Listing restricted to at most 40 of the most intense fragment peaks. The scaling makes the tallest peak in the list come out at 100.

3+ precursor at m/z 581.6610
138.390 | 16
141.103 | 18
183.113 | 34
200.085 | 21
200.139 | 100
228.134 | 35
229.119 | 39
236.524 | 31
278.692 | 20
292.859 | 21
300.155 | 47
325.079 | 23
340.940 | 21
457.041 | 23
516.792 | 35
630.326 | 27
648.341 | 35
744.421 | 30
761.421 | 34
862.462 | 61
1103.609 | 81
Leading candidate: NIDLALAGITITDERK, probability 90%
Modifications: none
Mass error: +2.2 ppm
Intensity explained: 66%
Bonds covered: 6 of 15
Neutral mass: 1741.961 Da
Residues whose order the peaks leave open: N1-I2, D3-L6, G8-I9, T12-K16
Peaks accounted for:
138.390 | 16 "?"
141.103 | 18 "?"
183.113 | 34 "?"
200.085 | 21 "?"
200.139 | 100 "a2"
228.134 | 35 "b2"
229.119 | 39 "int ID"
236.524 | 31 "?"
278.692 | 20 "?"
292.859 | 21 "?"
300.155 | 47 "int DLA"
325.079 | 23 "?"
340.940 | 21 "?"
457.041 | 23 "?"
516.792 | 35 "y9^2+"
630.326 | 27 "y5-H2O"
648.341 | 35 "y5"
744.421 | 30 "?"
761.421 | 34 "y6"
862.462 | 61 "y7"
1103.609 | 81 "y10"

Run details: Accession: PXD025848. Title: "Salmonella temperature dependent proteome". Species: Salmonella enterica subsp. enterica serovar Typhimurium str. 14028S. Sample conditions: strain: 14028s (NCTC 12023); genotype: wild type; material: whole cell lysate; treatment: growth temperature 20 °C; medium: LB medium. The proteins were cleaved with trypsin. Recorded on Q Exactive.